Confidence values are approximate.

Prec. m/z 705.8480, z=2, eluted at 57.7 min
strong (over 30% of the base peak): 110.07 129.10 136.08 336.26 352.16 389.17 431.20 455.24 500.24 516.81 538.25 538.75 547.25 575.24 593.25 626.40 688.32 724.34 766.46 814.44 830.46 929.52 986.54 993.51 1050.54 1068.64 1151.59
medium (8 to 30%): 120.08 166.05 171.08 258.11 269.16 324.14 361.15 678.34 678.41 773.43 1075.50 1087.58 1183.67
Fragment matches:
* 626.40 = y5
* 773.43 = y6
* 830.46 = y7
* 993.51 = y8
* 1050.54 = y9
* 1151.59 = y10
* 361.15 = b4
* 766.46 = y7-64
* 929.52 = y8-64
* 986.54 = y9-64
* 1087.58 = y10-64
* 575.24 = b11-17^2
* 136.08 = Y immonium
Interpretation: AGMTGYGM(ox)PRQIL
Certainty: near certain
Chemical formula: C60H99N17O18S2
Theoretical neutral mass: 1409.6795 Da
Precursor error: +1.3 ppm
Bonds covered: 6 of 12
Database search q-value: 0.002
Protein match: Transgelin-2 (TAGLN2, P37802)
Position in protein: 187-199
Neutral mass: 1409.681 Da
Order not shown by the fragments: A1-M3, P9-L13

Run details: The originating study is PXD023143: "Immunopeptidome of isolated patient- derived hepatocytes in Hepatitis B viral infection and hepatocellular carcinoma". Species sampled: Homo sapiens. Experimental condition: extract: HLA-I bound peptides (immunoprecipitation). The workflow contained no protease digestion step. Tandem mass spectra were obtained on Orbitrap Fusion Lumos by means of HCD fragmentation.